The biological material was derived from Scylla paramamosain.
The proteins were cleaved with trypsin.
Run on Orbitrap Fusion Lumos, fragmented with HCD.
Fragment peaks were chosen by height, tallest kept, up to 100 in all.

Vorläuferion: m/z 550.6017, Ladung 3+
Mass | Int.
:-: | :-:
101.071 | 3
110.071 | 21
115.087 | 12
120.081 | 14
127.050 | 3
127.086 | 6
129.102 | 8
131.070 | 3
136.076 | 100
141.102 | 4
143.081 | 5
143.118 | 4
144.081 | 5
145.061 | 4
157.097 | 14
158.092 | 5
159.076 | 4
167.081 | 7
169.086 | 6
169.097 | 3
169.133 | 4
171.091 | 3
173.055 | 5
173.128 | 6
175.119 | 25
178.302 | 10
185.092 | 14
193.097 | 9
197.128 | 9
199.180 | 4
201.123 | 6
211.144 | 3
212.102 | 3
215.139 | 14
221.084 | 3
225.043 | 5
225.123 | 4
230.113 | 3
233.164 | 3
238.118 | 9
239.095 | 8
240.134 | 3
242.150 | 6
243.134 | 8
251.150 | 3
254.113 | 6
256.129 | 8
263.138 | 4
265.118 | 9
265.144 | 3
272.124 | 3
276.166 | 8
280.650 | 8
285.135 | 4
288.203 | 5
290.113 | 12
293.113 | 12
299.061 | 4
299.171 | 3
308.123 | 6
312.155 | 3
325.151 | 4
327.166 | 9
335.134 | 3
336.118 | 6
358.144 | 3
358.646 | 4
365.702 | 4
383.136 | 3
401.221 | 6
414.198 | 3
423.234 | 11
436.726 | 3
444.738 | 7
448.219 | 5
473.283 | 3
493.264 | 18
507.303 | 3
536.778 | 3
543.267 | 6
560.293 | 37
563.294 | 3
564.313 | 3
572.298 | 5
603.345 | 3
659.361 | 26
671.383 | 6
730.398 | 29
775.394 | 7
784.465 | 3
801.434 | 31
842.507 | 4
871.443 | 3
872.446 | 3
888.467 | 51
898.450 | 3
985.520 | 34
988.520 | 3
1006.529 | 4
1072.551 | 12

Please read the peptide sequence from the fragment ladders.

The precursor has m/z 550.6017 and charge 3+, which gives a neutral mass of 1648.783 Da.

y ions read from the C-terminal end; the starting point is water plus a proton (19.018):
y1 175.119: +156.101 = R
y2 276.166: +101.047 = T
y3 423.234: +147.068 = F
y4 560.293: +137.059 = H
y5 659.361: +99.068 = V
y6 730.398: +71.037 = A
y7 801.434: +71.036 = A
y8 888.467: +87.033 = S
y9 985.520: +97.053 = P
y10 1072.551: +87.031 = S
Last y -> MH+ (whole peptide): 577.24 = an unread stretch

For the b series, read from the N-terminus and start from a proton (1.007):
b2 173.055: +172.048 = a gap that may be D + G (this step gives no order)
b3 336.118: +163.063 = Y

Given the precursor mass, the b ion at 336.118 and the y ion at 1072.551 break bonds that are 242.13 apart: a gap that may be E + L/I, or K + N (this step gives no order)

Result: [172.048 Da]Y[242.13 Da]SPSAAVHFTR, incomplete where a mass is shown.

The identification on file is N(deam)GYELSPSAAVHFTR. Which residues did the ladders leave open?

- N(deam)G: calculated 172.048, observed 172.048
- EL: calculated 242.127, observed 242.13
Calculated mass 1648.785 Da; observed 1648.783 Da.

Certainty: 98%
Ion assignments: 136.076 imm. Y, 888.467 y8+, 560.293 y4+, 985.520 y9+, 801.434 y7+, 730.398 y6+, 659.361 y5+, 175.119 y1+, 110.071 imm. H, 493.264 y9++, 120.081 imm. F, 157.097 int. SP-CO, 185.092 int. SP, 215.139 int. EL-CO, 115.087 int. AA-CO, 293.113 int. YE, 1072.551 y10+, 423.234 y3+, 265.118 int. YE-CO, 238.118 int. PSA-H2O, 327.166 int. PSAA, 280.650 y4++, 256.129 int. PSA, 243.134 int. EL, 276.166 y2+, 167.081 int. SP-H2O, 444.738 y8++, 201.123 int. LS, 254.113 int. SPS-H2O, 308.123 a3+, 543.267 y4-NH3+, 336.118 b3+, 401.221 y7++, 173.128 int. LS-CO, 242.150 int. AAV, 158.092 y1-NH3+, 143.081 int. AA, 173.055 b2+, 145.061 a2+, 285.135 int. HF, 225.123 int. EL-H2O, 365.702 y6++, 159.076 int. SA, 872.446 y8-NH3+ iso1, 272.124 int. SPS, 230.113 int. SAA, 536.778 y10++, 212.102 int. SAA-H2O, 871.443 y8-NH3+, 563.294 int. PSAAVH